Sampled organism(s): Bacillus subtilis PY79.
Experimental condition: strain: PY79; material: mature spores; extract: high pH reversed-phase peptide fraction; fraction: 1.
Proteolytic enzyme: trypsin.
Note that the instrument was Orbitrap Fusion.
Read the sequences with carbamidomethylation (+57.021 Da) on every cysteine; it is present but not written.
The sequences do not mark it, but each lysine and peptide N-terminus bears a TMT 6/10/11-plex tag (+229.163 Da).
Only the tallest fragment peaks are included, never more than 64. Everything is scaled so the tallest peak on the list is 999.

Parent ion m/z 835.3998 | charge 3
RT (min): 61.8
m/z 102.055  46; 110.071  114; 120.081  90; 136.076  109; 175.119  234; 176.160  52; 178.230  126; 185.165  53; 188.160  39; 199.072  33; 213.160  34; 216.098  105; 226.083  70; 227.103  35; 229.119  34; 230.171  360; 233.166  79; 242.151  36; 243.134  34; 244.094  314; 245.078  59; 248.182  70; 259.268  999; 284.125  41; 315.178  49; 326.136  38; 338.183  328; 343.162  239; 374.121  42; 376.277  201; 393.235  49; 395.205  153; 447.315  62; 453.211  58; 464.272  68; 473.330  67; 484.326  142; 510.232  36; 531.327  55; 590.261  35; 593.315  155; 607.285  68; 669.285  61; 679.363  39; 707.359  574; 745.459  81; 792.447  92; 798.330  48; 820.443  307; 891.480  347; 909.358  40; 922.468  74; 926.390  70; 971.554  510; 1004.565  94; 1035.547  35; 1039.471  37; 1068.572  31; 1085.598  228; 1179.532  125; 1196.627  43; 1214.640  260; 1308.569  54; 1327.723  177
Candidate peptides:
  YAENLALQEGM[Oxidation]LQETDDYR	99%
Modifications: oxidation on M11
Error: +1.4 ppm
Intensity explained: 39%
Bond coverage: 14 of 18
Protein: Probable D-serine dehydratase (dsdA, P54555)
Protein's organism: Bacillus subtilis
Precursor neutral mass: 2503.178 Da
Stretches of unproven order: Q8-M11, T15-D16
Peaks accounted for: E immonium (102.055); Y immonium (136.076); y1 (175.119); tag ion (230.171); y2 (338.183); b1 (393.235); y3 (453.211); b2 (464.272); b3 (593.315); y5 (669.285); a4 (679.363); b4 (707.359); a5 (792.447); y6 (798.330); b5 (820.443); b6 (891.480); y7-NH3 (909.358); y7 (926.390); b7 (1004.565); y8 (1039.471); y10-CH4SO (1179.532); y11-CH4SO (1308.569)